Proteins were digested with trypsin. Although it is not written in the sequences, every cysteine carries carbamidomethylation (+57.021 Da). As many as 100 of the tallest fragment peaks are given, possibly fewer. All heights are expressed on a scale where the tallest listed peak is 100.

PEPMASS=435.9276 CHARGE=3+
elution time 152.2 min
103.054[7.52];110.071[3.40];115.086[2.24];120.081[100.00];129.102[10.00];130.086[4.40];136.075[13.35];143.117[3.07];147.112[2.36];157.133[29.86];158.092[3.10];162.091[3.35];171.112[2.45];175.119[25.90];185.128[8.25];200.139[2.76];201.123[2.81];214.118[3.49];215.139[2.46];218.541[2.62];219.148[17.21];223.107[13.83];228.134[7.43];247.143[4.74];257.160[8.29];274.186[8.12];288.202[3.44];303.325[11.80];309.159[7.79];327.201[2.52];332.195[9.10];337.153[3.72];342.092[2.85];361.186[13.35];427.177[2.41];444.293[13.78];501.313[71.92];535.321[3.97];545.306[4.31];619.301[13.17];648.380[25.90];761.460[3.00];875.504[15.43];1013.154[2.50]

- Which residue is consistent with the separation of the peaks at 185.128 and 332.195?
  The spacing of 147.067 matches phenylalanine (F), whose residue mass is 147.068.

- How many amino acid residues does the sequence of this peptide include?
  Number of residues: 12.

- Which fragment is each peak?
  y1 (175.12), y2 (274.19), y4 (444.29), y5 (501.31), y6 (648.38), y7 (761.46), y8 (875.50), b2 (185.13), b3 (332.20), b5 (545.31), y1-NH3 (158.09), y2-NH3 (257.16), a2 (157.13), int(GI-CO) (143.12), int(GI) (171.11), int(NI-CO) (200.14), int(VN) (214.12), int(FV-CO) (219.15), int(NI) (228.13), int(FV) (247.14), int(VNI) (327.20), int(FVN) (361.19), F immonium (120.08)

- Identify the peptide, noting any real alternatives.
  AIFVNIFGGIVR [confident]

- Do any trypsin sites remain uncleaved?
  No missed sites.

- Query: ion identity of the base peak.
  The ion F immonium accounts for m/z 120.081: the immonium ion of phenylalanine.